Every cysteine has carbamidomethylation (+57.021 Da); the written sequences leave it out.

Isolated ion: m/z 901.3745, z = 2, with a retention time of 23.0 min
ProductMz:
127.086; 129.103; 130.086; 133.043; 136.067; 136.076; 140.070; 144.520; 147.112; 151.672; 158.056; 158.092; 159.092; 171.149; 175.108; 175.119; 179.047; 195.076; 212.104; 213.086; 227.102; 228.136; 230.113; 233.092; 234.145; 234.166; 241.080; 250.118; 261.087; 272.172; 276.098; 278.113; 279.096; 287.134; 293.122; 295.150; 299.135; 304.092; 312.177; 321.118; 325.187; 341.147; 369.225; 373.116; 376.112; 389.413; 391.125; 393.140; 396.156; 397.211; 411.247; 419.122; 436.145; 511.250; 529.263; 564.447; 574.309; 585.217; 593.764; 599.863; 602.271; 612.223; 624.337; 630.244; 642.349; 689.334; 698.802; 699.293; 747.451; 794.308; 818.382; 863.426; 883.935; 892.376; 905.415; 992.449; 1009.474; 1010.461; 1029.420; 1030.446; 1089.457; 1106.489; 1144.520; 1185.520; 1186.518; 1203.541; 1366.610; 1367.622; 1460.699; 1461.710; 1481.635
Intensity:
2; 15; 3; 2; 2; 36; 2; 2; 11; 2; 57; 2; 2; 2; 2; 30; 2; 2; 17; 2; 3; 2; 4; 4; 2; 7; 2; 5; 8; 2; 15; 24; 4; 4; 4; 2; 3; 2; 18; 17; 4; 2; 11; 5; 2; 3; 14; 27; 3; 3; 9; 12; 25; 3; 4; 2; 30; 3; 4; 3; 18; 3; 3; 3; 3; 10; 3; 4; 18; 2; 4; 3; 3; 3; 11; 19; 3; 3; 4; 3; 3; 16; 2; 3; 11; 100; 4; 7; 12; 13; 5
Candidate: (+43.01)-NYDYPNSSEDYVHR (firm, 99%)
Calculated mass: 1800.7340 Da; Share of listed intensity explained: 60%; Bond coverage: 13 of 13; Protein: Probable ATP-dependent RNA helicase DDX17 (DDX17, Q92841); Position in protein: 492-505; Organism: Homo sapiens; Measured neutral mass: 1800.734 Da; Order taken from the database: none
Interpreted peaks: {"175.119": "y1", "312.177": "y2", "411.247": "y3", "574.309": "y4", "689.334": "y5", "818.382": "y6", "905.415": "y7", "992.449": "y8", "1106.489": "y9", "1203.541": "y10", "602.271": "y10 2+", "1366.610": "y11", "1481.635": "y12", "158.056": "b1", "321.118": "b2", "436.145": "b3", "158.092": "y1-NH3", "295.150": "y2-NH3", "1089.457": "y9-NH3", "1185.520": "y10-H2O", "1186.518": "y10-NH3", "593.764": "y10-NH3 2+", "304.092": "b2-NH3", "419.122": "b3-NH3", "293.122": "a2", "892.376": "precursor-H2O 2+", "212.104": "int PN", "279.096": "int YD", "299.135": "int PNS", "136.076": "imm(Y)"}

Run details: The specimen is from Homo sapiens. Recorded for this sample: material: lung tissue; clinical group: lung squamous cell carcinoma tumor; method: label-free LC-MS/MS, Q Exactive, basic reversed-phase fractionation; fraction: bRPLC fraction 12. Acquired with HCD fragmentation.